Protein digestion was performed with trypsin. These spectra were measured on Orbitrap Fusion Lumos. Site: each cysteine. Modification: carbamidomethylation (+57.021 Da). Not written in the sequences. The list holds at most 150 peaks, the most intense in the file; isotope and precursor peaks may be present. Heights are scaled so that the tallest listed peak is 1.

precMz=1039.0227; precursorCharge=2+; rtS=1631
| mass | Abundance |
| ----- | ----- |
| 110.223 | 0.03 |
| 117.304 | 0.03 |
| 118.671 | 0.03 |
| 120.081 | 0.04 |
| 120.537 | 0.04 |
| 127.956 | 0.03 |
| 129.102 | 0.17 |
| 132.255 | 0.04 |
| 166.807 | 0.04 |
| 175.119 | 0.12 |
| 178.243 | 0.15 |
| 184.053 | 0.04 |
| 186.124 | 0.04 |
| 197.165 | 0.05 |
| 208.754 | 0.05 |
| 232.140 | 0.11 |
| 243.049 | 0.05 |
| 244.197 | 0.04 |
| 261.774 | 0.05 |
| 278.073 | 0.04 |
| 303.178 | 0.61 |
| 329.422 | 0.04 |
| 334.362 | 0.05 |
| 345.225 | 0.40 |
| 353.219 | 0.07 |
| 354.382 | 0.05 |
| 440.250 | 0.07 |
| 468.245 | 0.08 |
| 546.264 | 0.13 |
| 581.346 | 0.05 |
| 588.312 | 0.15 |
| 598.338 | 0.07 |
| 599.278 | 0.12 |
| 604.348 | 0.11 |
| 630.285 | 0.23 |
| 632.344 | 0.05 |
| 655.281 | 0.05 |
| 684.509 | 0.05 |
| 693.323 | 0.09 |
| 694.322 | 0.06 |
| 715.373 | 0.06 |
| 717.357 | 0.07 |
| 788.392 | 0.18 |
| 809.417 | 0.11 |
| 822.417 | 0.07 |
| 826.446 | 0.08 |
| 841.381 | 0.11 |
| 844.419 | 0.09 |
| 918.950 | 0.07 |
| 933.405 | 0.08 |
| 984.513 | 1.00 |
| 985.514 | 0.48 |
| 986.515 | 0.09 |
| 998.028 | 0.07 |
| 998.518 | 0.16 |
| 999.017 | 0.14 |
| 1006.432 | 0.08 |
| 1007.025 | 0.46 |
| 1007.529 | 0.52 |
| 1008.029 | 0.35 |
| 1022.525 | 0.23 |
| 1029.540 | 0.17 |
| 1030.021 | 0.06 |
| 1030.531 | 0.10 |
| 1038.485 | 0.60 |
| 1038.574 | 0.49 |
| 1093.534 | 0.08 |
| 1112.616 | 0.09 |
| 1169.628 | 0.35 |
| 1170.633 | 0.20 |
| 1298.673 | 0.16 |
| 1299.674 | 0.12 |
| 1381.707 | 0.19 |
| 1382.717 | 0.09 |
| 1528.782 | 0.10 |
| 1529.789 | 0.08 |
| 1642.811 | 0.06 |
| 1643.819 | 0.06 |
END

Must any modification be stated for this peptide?
Yes. Reportable: oxidation on M6.

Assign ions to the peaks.
y1+ +R at 175.12, y2+ +G at 232.14, y3+ +I at 345.23, y5+ +QD at 588.31, y6+ +E at 717.36, y7+ +A at 788.39, y9+ +PV at 984.51, y10+ +K at 1112.62, y11+ +G at 1169.63, y12+ +E at 1298.67, b5+ at 632.34, b9+ at 1093.53, b14++ at 809.42, y13-CH4SO+ at 1381.71, y14-CH4SO+ at 1528.78, b3-H2O+ at 353.22, b4-NH3+ at 468.25, b7-CH4SO+ at 844.42, b9-CH4SO+ at 1029.54, a5+ at 604.35, prec-CH4SO++ at 1007.03, prec-H2O++ at 1030.02, imm(F) at 120.08, y9+ 13C at 985.51, y9+ 13C2 at 986.52, prec-CH4SO++ 13C at 1007.53, prec-CH4SO++ 13C2 at 1008.03, prec-H2O++ 13C at 1030.53, y11+ 13C at 1170.63, y12+ 13C at 1299.67, y13-CH4SO+ 13C at 1382.72, y14-CH4SO+ 13C at 1529.79

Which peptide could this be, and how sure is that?
KLENFM(ox)EGKPVAEQDIGR
ID confidence: almost certain, 99%

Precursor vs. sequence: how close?
By calculation the m/z is 1039.0228, which means an error of -0.1 ppm.

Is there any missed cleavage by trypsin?
1 skipped, after K1.

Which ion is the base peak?
m/z 984.513 is assigned as y9+, that is, the last 9 residues (PVAEQDIGR), charge 1+.

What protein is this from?
DNA helicase RecQ (recQ, A0A0S3ULC6), residues 347 to 364 (other genes whose proteins hold it: 1).